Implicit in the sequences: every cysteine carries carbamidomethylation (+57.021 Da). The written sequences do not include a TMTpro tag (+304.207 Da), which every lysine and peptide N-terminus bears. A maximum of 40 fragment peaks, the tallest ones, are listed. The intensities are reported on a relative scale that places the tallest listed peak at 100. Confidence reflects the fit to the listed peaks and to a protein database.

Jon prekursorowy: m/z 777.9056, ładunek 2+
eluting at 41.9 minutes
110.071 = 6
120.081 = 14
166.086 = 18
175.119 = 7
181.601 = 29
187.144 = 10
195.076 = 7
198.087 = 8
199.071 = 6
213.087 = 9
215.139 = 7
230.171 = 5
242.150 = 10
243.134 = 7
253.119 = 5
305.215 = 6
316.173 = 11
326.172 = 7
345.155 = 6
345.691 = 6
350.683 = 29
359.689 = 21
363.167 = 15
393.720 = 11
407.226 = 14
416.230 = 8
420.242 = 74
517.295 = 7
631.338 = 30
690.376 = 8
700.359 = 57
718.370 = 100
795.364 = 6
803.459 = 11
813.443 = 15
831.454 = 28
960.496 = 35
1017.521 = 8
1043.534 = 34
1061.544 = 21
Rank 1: DPNSIETLQSF
Match confidence: 99%
Other contenders: -
Mods: only the fixed ones
Formula: C62[13C]7H108N14[15N]2O24
Precursor mass error: +4.4 ppm
Cleavages seen: 9 of 10
Species: Mus musculus
Precursor neutral mass: 1553.797 Da
Residues whose order the peaks leave open: L8-Q9
Ion assignments:
110.071 = 6 (?)
120.081 = 14 (imm F)
166.086 = 18 (y1)
175.119 = 7 (?)
181.601 = 29 (?)
187.144 = 10 (internal TL-CO)
195.076 = 7 (?)
198.087 = 8 (?)
199.071 = 6 (?)
213.087 = 9 (?)
215.139 = 7 (internal TL)
230.171 = 5 (?)
242.150 = 10 (internal LQ)
243.134 = 7 (internal IE)
253.119 = 5 (y2)
305.215 = 6 (intact tag)
316.173 = 11 (?)
326.172 = 7 (?)
345.155 = 6 (?)
345.691 = 6 (?)
350.683 = 29 (?)
359.689 = 21 (?)
363.167 = 15 (y3-H2O)
393.720 = 11 (?)
407.226 = 14 (?)
416.230 = 8 (?)
420.242 = 74 (b1)
517.295 = 7 (b2)
631.338 = 30 (b3)
690.376 = 8 (a4)
700.359 = 57 (b4-H2O)
718.370 = 100 (b4)
795.364 = 6 (?)
803.459 = 11 (a5)
813.443 = 15 (b5-H2O)
831.454 = 28 (b5)
960.496 = 35 (b6)
1017.521 = 8 (?)
1043.534 = 34 (b7-H2O)
1061.544 = 21 (b7)

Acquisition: Taxon: Mus musculus. Sample details: multiplex: pooled TMTpro-16plex channels of mixed experimental conditions. The peptides come from proteins digested with trypsin. Instrument: Orbitrap Eclipse; fragmentation: HCD.